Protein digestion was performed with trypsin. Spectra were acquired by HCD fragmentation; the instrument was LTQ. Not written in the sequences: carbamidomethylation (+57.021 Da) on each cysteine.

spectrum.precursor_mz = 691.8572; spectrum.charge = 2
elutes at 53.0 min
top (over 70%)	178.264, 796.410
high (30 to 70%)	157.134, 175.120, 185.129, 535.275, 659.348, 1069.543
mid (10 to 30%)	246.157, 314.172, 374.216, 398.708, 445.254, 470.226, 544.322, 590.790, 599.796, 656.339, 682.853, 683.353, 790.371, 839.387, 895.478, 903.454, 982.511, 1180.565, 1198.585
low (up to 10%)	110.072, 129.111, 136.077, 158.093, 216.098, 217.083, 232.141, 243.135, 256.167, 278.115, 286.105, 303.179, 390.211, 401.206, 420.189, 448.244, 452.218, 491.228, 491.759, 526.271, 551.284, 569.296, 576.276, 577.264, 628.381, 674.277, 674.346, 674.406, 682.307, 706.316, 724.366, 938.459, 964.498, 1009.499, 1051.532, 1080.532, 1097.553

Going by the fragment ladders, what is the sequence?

Given a precursor m/z of 691.8572 and a charge of 2+, the neutral mass equals 1381.700 Da.

y series from the C-terminal end, starting value H2O + H+ (19.018):
y1 175.120: +156.102 = R
y2 232.141: +57.021 = G
y3 303.179: +71.038 = A
y4 374.216: +71.037 = A
y5 445.254: +71.038 = A
y6 544.322: +99.068 = V
y7 659.348: +115.026 = D
y8 796.410: +137.062 = H
y9 895.478: +99.068 = V
y10 982.511: +87.033 = S
y11 1069.543: +87.032 = S
y12 1198.585: +129.042 = E
Final y -> MH+: 184.12 = maybe A + L/I; order not shown

b ladder as read from the N-terminus, with a proton (1.007) as the base:
b2 185.129: +184.122 = maybe A + L/I; order not shown
b3 314.172: +129.043 = E
b4 401.206: +87.034 = S
b ion 724.366: +323.160 = residues not identified by this step
b ion 839.387: +115.021 = D
b ion 938.459: +99.072 = V
b ion 1009.499: +71.040 = A
b ion 1080.532: +71.033 = A
What is left from the last b ion to MH+ less water: 284.16 = maybe Q + R; order not shown

What the steps support is <184.122>ESSVHDVAAAGR; they leave the rest open.

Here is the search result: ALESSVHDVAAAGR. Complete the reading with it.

The gap of 184.122 is AL, calculated 184.121.
Total: 1381.695 Da calculated, 1381.700 Da from the precursor.

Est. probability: 0.99
What each peak is:
110.072  imm H
157.134  a2
158.093  y1-NH3
175.120  y1
185.129  b2
217.083  int(ES)
232.141  y2
243.135  int(LE)
303.179  y3
314.172  b3
374.216  y4
398.708  y8^2+
401.206  b4
445.254  y5
448.244  y9^2+
470.226  b5-H2O
491.759  y10^2+
526.271  y11-H2O^2+
535.275  y11^2+
544.322  y6
569.296  b6-H2O
590.790  y12-H2O^2+
599.796  y12^2+
656.339  y13^2+
659.348  y7
682.853  precursor-H2O^2+
683.353  precursor-H2O^2+ isotope
724.366  b7
796.410  y8
839.387  b8
895.478  y9
938.459  b9
964.498  y10-H2O
982.511  y10
1009.499  b10
1051.532  y11-H2O
1069.543  y11
1080.532  b11
1198.585  y12